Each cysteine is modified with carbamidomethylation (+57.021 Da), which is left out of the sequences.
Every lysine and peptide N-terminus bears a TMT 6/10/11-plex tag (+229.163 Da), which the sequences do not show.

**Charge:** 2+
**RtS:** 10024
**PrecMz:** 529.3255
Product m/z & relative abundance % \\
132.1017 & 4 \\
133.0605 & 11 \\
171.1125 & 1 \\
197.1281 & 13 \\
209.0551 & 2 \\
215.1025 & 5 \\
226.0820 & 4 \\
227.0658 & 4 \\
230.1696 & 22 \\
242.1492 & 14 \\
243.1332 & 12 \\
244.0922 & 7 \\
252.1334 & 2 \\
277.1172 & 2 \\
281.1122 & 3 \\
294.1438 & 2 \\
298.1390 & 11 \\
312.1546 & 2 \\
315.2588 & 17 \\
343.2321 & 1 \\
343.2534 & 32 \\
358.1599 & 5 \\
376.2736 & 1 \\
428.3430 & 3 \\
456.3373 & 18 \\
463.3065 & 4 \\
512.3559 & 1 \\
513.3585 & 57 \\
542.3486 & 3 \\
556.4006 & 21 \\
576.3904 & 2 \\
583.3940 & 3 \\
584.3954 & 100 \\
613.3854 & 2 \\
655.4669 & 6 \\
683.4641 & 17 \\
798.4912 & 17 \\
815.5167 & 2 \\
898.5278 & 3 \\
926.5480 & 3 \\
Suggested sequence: IIGAVDQI (0.99)
Modifications: only the fixed ones
Elemental formula: C45[13C]4H85N10[15N]O14
Theoretical neutral mass: 1056.6382 Da
Intensity explained: 82%
Protein match: Caveolae-associated protein 1 (CAVIN1, Q6NZI2)
Position in protein: 61-68
Protein's organism: Homo sapiens
Measured neutral mass: 1056.636 Da
Termini: one end was not made by the enzyme
Identified fragments: 132.1017 (y1), 343.2534 (b1), 456.3373 (b2), 513.3585 (b3), 584.3954 (b4), 683.4641 (b5), 798.4912 (b6), 926.5480 (b7), 242.1492 (y2-H2O), 243.1332 (y2-NH3), 358.1599 (y3-NH3), 315.2588 (a1), 428.3430 (a2), 556.4006 (a4), 655.4669 (a5), 171.1125 (int IG), 215.1025 (int VD), 244.0922 (int DQ), 230.1696 (intact tag)

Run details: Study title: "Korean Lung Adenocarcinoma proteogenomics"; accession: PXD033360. Organism of origin: Homo sapiens. The sample: material: lung tissue; clinical group: never-smoker lung adenocarcinoma without EGFR or ALK alteration; extract: tryptic peptides, high-pH reversed-phase fraction, global proteome; fraction: 21. Proteolysis was carried out with trypsin. Acquisition details: instrument Q Exactive, fragmentation HCD.